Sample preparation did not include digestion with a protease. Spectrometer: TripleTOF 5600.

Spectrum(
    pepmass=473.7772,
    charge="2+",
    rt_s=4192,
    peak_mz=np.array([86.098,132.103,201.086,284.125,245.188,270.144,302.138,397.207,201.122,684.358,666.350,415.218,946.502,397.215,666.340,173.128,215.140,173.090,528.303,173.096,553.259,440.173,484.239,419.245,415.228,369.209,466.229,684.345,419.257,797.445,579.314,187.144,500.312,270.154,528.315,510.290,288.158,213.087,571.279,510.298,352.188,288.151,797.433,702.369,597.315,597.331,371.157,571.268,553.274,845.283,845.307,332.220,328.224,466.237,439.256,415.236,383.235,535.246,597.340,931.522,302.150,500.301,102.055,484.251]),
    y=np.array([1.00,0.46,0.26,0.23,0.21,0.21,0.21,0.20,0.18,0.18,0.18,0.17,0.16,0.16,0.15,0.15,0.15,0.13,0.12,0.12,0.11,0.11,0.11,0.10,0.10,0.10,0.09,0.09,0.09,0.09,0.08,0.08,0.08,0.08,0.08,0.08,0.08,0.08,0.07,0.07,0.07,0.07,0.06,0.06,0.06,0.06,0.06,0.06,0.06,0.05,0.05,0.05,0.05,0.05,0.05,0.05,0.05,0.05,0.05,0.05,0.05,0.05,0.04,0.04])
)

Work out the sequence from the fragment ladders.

The 2+ precursor at m/z 473.7772 corresponds to a neutral mass of 945.540 Da.

y ions read from the C-terminal end; the starting point is water plus a proton (19.018):
y1 132.103: +113.085 = L/I
y2 245.188: +113.085 = L/I
y3 332.220: +87.032 = S
y4 419.245: +87.025 = S
Beyond the last y ion, up to the whole peptide (MH+): 527.30 = a stretch of undetermined residues

b ions read from the N-terminal end; the starting point is a proton (1.007):
b2 201.086: +200.079 = a gap, perhaps A + E, or C + P
b3 302.138: +101.052 = T
b4 415.218: +113.080 = L/I
b5 528.303: +113.085 = L/I
b7 702.369: +174.066 = a gap, perhaps A + C, or S + S
Subtracting water and the last b ion from MH+: 226.17 = tentatively L/I + L/I

Putting the steps together: [gap 200.079]TLLSSLL. This is not a full sequence. Read L as L or I.

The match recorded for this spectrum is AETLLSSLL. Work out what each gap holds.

200.079 = AE (calculated 200.080)
The whole peptide comes to 945.538 Da, against 945.540 measured.

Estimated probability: 99%
Peak annotations: 86.098 L/I immonium, 102.055 E immonium, 132.103 y1, 173.090 a2, 173.128 int LS-28, 187.144 int TL-28, 201.086 b2, 201.122 int LS, 215.140 int TL, 245.188 y2, 270.144 int LSS-18, 284.125 b3-18, 288.158 int LSS, 302.138 b3, 328.224 int TLL, 332.220 y3, 397.207 b4-18, 415.218 b4, 419.245 y4, 500.312 a5, 510.290 b5-18, 528.303 b5, 597.331 b6-18, 684.358 b7-18, 702.369 b7, 797.445 b8-18